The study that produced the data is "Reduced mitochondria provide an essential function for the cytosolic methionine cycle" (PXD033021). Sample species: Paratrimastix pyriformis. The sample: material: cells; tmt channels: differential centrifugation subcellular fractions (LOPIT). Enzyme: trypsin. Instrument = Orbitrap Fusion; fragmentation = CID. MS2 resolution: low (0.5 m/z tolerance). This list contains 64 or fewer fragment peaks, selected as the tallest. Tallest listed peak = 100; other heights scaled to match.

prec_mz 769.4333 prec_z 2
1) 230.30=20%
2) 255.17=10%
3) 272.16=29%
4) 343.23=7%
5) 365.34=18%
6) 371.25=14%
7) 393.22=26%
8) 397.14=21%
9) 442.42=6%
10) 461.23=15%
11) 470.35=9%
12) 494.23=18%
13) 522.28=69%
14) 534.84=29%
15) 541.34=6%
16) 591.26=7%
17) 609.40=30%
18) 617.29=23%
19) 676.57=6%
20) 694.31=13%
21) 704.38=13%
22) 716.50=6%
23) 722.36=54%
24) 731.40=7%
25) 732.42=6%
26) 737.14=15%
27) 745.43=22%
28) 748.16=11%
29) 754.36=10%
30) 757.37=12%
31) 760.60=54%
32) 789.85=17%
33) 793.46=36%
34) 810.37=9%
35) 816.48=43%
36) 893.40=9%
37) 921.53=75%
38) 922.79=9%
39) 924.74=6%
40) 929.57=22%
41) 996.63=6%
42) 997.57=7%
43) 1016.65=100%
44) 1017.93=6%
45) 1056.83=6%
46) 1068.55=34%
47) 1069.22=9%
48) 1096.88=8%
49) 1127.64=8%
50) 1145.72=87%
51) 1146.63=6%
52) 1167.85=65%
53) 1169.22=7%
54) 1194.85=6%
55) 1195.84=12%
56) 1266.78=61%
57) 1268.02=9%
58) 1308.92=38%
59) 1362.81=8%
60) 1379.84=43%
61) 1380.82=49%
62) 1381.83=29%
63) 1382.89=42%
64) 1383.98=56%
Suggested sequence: (tmt)-YESLAQFVVPR
Certainty: confident, 99%
Modified residues: a TMT 6/10/11-plex tag on the N-terminus
Formula: C69[13C]4H113N16[15N]O19
Calculated monoisotopic mass: 1536.8503 Da
Precursor mass error: +1.1 ppm
Share of listed intensity explained: 58%
Protein match: V-type proton ATPase subunit C (PAPYR_2569, A0ABQ8USQ3)
Protein positions: 193-203
Taxon: Paratrimastix pyriformis
Measured neutral mass: 1536.852 Da
Residues the ladder does not order: P10-R11
Interpreted peaks:
y2-NH3	255.17
y2	272.16
a1	365.34
y3	371.25
b1	393.22
y4	470.35
a2	494.23
b2	522.28
b3-H2O	591.26
b3	609.40
y5	617.29
a4	694.31
b4-H2O	704.38
b4	722.36
y6	745.43
precursor-H2O^2	760.60
b5	793.46
y7	816.48
b6	921.53
y8	929.57
y9	1016.65
b7	1068.55
y10-H2O	1127.64
y10	1145.72
y10 iso1	1146.63
b9	1266.78